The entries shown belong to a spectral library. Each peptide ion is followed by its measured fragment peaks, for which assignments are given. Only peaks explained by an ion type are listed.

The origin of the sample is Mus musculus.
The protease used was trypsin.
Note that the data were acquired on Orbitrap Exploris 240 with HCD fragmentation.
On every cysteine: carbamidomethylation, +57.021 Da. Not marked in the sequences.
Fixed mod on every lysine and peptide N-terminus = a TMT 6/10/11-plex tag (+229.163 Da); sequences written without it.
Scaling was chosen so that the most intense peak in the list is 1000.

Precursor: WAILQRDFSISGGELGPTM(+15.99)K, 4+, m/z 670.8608
155.079 / 120 int. GP, 171.110 / 153 int. LG, 187.068 / 92 int. GE, 199.105 / 85 int. PT
202.079 / 54 int. SGG, 230.167 / 443 whole tag, 280.680 / 56 y3-CH4SO 2+, 303.673 / 90 y3-H2O 2+
312.679 / 59 y3 2+, 329.205 / 86 y4-CH4SO 2+, 357.716 / 54 y5-CH4SO 2+, 361.204 / 409 y4 2+
376.270 / 544 y1, 388.249 / 73 a1, 389.715 / 98 y5 2+, 416.243 / 184 b1
459.306 / 351 y2-CH4SO, 487.278 / 201 b2, 523.303 / 426 y2, 556.817 / 138 b7 2+
560.352 / 424 y3-CH4SO, 600.361 / 221 b3, 624.348 / 354 y3, 657.402 / 404 y4-CH4SO
664.858 / 92 b9-H2O 2+, 673.863 / 424 b9 2+, 713.443 / 96 b4, 714.420 / 347 y5-CH4SO
721.398 / 207 y4, 730.404 / 214 b10 2+, 764.915 / 58 b11-H2O 2+, 773.920 / 130 b11 2+
778.420 / 152 y5, 793.924 / 63 b12-NH3 2+, 802.430 / 201 b12 2+, 830.939 / 649 b13 2+
841.498 / 73 b5, 886.955 / 64 b14-NH3 2+, 895.460 / 1000 b14 2+, 952.004 / 97 b15 2+
980.507 / 129 b16 2+
ID confidence: 99%

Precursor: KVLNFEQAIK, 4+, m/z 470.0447
120.079 / 395 imm F, 230.167 / 144 whole tag, 294.213 / 54 b1 2+, 343.746 / 254 b2 2+
376.270 / 735 y1, 400.288 / 284 b3 2+, 457.308 / 1000 b4 2+, 489.352 / 435 y2
530.841 / 419 b5 2+, 560.388 / 256 y3, 595.361 / 516 b6 2+, 659.391 / 144 b7 2+
671.419 / 104 y4-NH3, 688.444 / 79 y4, 913.612 / 62 b4
ID confidence: 99%